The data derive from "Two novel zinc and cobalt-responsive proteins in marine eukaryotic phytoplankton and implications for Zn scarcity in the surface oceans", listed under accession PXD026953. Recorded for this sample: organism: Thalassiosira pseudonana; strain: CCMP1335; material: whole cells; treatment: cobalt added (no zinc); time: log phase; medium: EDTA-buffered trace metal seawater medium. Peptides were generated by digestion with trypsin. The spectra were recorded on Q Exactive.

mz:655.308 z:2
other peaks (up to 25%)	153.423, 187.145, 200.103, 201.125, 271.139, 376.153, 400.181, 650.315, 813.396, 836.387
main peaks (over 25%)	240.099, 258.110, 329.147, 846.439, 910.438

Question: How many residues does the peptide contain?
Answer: 11 residues in total.

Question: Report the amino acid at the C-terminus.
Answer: K (lysine).

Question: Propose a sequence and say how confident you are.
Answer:
1. [Acetyl]-SQAAPYDM[Oxidation]QIK: confident, 99%

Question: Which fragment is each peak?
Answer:
m/z 200.10: int QA
m/z 240.10: b2-H2O+
m/z 258.11: b2+
m/z 271.14: int QAA
m/z 329.15: b3+
m/z 376.15: int PYD
m/z 400.18: b4+
m/z 650.32: y5+
m/z 813.40: y6+
m/z 846.44: y7-CH4SO+
m/z 910.44: y7+

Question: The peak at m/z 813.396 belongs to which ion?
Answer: The annotation at m/z 813.396 is y6+, which stands for the last 6 residues (YDMQIK), charge 1+.

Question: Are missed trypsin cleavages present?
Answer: No site was missed.

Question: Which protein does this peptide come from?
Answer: Rab-type small G protein (TpSec4b, B8BY77, Thalassiosira pseudonana), residues 2 to 12.